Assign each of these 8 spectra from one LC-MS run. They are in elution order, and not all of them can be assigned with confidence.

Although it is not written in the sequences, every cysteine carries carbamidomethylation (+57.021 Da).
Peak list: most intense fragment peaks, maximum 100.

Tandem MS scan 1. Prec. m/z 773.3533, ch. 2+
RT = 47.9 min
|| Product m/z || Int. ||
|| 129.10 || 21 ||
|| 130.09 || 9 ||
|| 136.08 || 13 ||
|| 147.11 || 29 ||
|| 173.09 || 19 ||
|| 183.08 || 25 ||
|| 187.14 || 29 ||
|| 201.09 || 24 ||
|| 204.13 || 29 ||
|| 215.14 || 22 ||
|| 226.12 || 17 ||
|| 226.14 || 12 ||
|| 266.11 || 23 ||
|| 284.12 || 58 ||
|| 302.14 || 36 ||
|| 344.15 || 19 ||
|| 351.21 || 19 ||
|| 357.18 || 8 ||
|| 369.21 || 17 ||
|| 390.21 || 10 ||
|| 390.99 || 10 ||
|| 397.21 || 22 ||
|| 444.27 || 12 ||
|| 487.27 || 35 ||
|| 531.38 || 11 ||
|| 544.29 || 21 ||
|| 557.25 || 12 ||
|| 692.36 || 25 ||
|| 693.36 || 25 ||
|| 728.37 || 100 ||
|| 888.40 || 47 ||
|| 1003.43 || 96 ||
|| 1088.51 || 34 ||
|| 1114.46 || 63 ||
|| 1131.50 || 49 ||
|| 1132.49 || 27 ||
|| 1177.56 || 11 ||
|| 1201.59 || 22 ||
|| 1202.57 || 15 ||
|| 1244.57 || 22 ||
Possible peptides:
#1 EATLQDCPSGPWGK (high)
Stretches of unproven order: E1-A2, P8-S9
Peak identities:
147.11 y1
204.13 y2
390.21 y3
487.27 y4
544.29 y5
728.37 y7
888.40 y8
1003.43 y9
1131.50 y10
1244.57 y11
201.09 b2
302.14 b3
129.10 y1-H2O
130.09 y1-NH3
1114.46 y10-NH3
557.25 y10-H2O++
183.08 b2-H2O
284.12 b3-H2O
397.21 b4-H2O
173.09 a2
187.14 int. TL-CO
215.14 int. TL

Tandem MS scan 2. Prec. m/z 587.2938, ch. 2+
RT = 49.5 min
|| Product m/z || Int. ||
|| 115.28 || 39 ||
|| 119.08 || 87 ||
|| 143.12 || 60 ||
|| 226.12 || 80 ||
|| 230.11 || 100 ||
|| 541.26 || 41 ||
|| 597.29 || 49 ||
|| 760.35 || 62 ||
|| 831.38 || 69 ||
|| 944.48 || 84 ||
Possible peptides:
#1 TQLAYFTDSK (fairly high)
Stretches of unproven order: T1-Q2, F6-K10
Peak identities:
597.29 y5
760.35 y6
831.38 y7
944.48 y8
230.11 b2

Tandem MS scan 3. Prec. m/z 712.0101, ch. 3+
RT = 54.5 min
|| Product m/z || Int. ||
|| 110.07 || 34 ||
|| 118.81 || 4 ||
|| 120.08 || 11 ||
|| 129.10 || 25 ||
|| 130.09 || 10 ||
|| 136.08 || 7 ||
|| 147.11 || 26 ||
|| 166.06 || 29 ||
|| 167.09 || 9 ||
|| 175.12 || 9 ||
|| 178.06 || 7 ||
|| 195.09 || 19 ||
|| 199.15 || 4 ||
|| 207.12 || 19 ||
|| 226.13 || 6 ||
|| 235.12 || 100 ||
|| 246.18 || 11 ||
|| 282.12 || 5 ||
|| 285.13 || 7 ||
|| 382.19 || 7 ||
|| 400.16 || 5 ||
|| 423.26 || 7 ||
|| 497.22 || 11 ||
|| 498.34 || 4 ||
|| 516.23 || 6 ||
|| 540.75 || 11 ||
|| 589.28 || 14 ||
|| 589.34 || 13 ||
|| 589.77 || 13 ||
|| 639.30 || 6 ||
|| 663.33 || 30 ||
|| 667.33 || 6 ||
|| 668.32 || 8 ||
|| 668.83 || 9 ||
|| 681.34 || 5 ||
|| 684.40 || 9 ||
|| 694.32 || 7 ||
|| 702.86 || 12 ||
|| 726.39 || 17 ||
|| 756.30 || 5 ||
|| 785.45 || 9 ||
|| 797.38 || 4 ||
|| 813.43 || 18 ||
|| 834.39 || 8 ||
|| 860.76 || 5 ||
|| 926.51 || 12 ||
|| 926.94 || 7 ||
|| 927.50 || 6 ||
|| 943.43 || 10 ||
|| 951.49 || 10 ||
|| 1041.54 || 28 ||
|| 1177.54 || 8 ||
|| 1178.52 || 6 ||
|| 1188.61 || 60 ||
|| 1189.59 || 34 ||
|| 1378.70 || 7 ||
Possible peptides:
#1 GHSVCTNPSDKWVQDYIK (fairly high)
Stretches of unproven order: G1-H2, V4-C5, T6-N7, P8-K11, W12-D15, Y16-I17
Peak identities:
147.11 y1
423.26 y3
951.49 y7
1378.70 y11
797.38 y13++
926.94 y15++
195.09 b2
282.12 b3
756.30 b7
129.10 y1-H2O
130.09 y1-NH3
681.34 y11-NH3++
167.09 a2
110.07 imm H
136.08 imm Y

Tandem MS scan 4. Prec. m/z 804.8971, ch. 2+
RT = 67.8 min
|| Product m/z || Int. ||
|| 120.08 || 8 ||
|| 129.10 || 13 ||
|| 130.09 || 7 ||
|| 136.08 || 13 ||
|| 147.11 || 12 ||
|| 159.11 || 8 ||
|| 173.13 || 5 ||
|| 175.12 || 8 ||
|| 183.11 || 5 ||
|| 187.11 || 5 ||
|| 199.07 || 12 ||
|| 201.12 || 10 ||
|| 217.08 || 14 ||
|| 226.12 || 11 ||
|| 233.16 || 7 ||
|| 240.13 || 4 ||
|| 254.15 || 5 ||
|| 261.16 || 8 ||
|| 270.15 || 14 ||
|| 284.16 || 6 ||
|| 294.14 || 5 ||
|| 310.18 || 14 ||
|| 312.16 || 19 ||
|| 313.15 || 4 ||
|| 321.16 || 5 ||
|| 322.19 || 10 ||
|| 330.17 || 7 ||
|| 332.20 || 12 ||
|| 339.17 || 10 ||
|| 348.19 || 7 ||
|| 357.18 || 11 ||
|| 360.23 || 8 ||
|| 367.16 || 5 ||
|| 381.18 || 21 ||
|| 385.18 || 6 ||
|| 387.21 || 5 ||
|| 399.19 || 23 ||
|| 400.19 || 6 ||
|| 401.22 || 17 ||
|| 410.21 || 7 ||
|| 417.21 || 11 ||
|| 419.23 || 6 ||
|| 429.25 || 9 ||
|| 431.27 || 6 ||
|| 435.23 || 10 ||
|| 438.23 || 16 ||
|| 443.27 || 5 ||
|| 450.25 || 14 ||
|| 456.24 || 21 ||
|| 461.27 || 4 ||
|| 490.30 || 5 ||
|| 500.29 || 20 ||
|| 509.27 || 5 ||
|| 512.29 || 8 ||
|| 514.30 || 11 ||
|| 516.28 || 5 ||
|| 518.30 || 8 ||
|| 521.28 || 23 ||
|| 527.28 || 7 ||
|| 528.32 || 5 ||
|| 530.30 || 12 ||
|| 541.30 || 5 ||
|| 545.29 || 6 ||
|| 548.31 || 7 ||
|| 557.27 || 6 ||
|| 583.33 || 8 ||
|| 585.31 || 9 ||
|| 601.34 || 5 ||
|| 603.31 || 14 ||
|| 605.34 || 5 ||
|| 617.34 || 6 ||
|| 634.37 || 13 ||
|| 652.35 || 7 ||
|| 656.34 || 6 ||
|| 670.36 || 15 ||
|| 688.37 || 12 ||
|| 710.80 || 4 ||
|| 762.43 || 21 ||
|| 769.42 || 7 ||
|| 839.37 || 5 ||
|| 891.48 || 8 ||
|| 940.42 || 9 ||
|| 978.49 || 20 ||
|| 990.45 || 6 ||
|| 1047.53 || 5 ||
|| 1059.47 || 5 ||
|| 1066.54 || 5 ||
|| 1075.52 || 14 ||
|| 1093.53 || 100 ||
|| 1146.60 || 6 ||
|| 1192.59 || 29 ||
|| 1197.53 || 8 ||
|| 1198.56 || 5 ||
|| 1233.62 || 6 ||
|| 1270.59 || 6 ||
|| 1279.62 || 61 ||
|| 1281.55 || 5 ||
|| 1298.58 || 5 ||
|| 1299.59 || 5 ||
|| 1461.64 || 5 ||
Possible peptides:
#1 VTDSLDTLSEISSNK (high)
Stretches of unproven order: V1-T2, D3-L5, T7-E10
Peak identities:
147.11 y1
261.16 y2
348.19 y3
435.23 y4
548.31 y5
978.49 y9
1093.53 y10
201.12 b2
516.28 b5
129.10 y1-H2O
130.09 y1-NH3
330.17 y3-H2O
417.21 y4-H2O
530.30 y5-H2O
1075.52 y10-H2O
183.11 b2-H2O
385.18 b4-H2O
173.13 a2

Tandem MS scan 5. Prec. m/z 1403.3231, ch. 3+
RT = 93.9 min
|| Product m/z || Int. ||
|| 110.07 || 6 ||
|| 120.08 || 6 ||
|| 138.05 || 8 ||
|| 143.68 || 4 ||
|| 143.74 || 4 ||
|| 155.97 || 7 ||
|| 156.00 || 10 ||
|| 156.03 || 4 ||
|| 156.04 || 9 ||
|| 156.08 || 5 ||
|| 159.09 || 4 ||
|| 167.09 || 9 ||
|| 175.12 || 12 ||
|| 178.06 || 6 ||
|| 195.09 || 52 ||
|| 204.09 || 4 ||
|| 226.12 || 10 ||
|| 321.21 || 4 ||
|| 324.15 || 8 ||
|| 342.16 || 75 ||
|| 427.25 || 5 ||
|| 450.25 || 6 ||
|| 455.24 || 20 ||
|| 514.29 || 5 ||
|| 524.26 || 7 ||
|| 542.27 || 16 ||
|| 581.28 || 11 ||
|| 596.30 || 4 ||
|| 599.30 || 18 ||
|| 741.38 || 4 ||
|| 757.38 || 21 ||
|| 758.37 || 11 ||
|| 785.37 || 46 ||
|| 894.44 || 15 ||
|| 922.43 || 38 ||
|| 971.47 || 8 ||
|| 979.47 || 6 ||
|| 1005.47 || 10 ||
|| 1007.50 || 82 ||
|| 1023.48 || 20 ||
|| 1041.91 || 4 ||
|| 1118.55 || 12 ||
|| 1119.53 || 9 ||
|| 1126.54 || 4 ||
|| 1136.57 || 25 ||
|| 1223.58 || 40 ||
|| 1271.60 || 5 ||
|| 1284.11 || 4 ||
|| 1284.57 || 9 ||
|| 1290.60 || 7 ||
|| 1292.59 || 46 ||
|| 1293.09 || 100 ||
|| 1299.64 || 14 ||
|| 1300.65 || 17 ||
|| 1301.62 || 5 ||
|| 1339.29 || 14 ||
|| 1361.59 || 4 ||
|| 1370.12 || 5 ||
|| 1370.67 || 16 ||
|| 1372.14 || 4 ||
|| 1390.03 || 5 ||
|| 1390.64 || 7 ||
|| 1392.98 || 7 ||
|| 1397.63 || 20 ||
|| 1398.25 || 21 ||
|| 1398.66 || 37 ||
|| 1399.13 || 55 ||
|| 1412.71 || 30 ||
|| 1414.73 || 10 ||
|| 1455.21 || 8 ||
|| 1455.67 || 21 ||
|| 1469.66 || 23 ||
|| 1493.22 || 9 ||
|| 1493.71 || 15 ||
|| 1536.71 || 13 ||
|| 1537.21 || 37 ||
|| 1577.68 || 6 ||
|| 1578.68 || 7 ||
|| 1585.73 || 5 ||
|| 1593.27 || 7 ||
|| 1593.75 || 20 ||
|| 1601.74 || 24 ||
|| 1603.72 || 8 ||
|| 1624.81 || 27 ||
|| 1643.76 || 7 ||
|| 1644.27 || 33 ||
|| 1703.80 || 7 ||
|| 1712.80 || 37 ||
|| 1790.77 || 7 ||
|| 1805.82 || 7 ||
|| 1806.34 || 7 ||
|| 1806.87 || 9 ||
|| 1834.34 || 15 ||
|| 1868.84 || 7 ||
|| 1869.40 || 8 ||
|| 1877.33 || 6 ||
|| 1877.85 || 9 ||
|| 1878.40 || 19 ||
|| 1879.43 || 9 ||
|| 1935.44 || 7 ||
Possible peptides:
#1 GHFLSGWHTIYLPDCRPLTVLCDMDTDGGGWTVFQR (high)
Stretches of unproven order: G1-H2, P13-D14, C15-T19, V20-D23, M24-D25, T26-D27, G28-V33, F34-Q35
Peak identities:
175.12 y1
450.25 y3
1007.50 y9
1223.58 y11
1469.66 y13
1292.59 y22++
1398.66 y24++
1536.71 y26++
1593.27 y27++
1643.76 y28++
195.09 b2
342.16 b3
455.24 b4
542.27 b5
599.30 b6
785.37 b7
922.43 b8
1023.48 b9
1136.57 b10
1299.64 b11
1412.71 b12
1624.81 b14
1126.54 b19++
1493.22 b25++
1703.80 y29-NH3++
1868.84 y32-NH3++
324.15 b3-H2O
524.26 b5-H2O
581.28 b6-H2O
1005.47 b9-H2O
1118.55 b10-H2O
167.09 a2
757.38 a7
894.44 a8
1397.63 parent-NH3+++
110.07 imm H
120.08 imm F
159.09 imm W
1293.09 y22++ isotope
1537.21 y26++ isotope

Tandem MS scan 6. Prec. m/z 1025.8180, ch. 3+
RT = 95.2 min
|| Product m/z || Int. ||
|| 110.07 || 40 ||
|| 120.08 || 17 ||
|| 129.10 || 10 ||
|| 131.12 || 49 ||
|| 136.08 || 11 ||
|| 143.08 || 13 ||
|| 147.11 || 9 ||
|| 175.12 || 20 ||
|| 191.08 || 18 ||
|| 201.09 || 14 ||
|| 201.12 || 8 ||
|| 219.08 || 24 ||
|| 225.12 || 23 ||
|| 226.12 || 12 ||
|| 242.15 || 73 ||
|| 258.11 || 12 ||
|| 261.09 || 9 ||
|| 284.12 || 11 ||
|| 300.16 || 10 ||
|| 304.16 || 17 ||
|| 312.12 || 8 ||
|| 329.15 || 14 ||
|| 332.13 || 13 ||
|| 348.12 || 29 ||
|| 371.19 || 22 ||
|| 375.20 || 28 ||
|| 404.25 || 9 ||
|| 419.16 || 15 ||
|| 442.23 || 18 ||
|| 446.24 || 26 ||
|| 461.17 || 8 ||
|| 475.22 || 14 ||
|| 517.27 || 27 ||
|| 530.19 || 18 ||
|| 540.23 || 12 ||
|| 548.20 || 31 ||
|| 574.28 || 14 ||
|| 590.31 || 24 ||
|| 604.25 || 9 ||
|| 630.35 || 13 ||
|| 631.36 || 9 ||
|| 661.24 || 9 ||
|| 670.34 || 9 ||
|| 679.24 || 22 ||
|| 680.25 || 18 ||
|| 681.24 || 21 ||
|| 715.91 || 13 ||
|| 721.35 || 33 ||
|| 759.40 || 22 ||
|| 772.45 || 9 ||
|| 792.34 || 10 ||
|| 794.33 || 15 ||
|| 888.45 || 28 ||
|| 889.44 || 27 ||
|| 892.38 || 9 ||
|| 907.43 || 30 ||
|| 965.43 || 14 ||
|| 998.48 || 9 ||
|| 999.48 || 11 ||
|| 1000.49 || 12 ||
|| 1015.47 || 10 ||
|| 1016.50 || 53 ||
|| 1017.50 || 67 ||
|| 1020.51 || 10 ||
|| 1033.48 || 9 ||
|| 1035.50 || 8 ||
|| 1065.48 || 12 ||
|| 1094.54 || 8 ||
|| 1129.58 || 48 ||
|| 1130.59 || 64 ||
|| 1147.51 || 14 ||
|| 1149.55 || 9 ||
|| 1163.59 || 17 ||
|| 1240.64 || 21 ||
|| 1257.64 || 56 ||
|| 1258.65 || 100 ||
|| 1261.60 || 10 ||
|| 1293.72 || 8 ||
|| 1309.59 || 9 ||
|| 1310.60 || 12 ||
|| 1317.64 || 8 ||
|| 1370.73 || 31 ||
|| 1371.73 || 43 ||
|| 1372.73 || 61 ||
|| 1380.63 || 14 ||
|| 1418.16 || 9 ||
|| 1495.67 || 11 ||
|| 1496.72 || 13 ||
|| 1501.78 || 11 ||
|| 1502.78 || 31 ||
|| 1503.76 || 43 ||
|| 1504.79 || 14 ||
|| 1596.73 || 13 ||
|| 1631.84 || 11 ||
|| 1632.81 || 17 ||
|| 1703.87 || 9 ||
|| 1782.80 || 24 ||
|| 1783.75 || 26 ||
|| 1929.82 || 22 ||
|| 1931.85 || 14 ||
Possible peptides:
#1 LQEALDLYTVFGETDACELWMGEKEK (high)
Stretches of unproven order: L1-Q2, L5-D6, L7-Y8, T9-V10, F11-T14, G22-E23, K24-E25
Peak identities:
147.11 y1
404.25 y3
590.31 y5
721.35 y6
907.43 y7
1020.51 y8
1149.55 y9
1309.59 y10
1380.63 y11
1495.67 y12
1929.82 y16
965.43 y16++
1065.48 y18++
242.15 b2
371.19 b3
442.23 b4
670.34 b6
129.10 y1-H2O
225.12 b2-NH3
1129.58 b10-NH3
300.16 int. ALD
329.15 int. QEA
120.08 imm F
136.08 imm Y
1130.59 b10-NH3 isotope
1310.60 y10 isotope

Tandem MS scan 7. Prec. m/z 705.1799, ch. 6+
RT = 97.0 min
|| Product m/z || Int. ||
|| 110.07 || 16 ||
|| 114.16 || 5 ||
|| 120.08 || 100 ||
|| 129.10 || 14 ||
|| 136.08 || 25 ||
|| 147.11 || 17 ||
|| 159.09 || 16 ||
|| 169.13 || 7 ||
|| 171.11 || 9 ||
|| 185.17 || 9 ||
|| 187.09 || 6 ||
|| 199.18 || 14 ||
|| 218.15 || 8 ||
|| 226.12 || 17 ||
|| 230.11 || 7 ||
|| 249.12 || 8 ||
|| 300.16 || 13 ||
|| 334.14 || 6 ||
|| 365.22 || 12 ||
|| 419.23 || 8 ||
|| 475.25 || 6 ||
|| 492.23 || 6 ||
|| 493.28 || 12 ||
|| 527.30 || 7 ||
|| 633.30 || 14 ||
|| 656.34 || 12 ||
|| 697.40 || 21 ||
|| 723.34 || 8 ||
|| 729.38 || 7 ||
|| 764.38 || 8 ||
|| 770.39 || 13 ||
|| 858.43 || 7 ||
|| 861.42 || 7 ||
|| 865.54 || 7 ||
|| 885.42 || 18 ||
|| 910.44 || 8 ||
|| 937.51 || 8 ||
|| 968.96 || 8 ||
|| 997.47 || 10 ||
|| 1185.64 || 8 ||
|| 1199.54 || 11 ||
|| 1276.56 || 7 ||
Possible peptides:
#1 LGEFWLGNDNIHALTAQGTSELRVDLVDFEDNYQFAK (fairly high)
Stretches of unproven order: L1-G2, F4-W5, L6-V27, D28-E30
Peak identities:
147.11 y1
218.15 y2
365.22 y3
493.28 y4
656.34 y5
770.39 y6
885.42 y7
1276.56 y10
171.11 b2
300.16 b3
633.30 b5
129.10 y1-H2O
110.07 imm H
120.08 imm F
136.08 imm Y
159.09 imm W

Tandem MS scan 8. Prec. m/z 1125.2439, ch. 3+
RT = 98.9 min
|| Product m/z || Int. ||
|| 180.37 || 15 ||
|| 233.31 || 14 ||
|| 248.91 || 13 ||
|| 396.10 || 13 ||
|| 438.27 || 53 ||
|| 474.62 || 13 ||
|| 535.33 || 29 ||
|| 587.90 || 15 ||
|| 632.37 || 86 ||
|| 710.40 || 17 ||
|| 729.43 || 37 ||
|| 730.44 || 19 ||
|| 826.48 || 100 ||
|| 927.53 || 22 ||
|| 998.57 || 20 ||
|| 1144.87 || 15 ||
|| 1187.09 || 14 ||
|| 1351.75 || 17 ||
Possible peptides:
#1 IMTTLSVLLGVDLGSMDEEEEIATPPPPPPPK (low)
Peak identities:
438.27 y4
535.33 y5
632.37 y6
729.43 y7
826.48 y8
927.53 y9
998.57 y10

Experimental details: The sample originates from Homo sapiens. Proteins were subjected to digestion with trypsin. Fragmentation mode: HCD.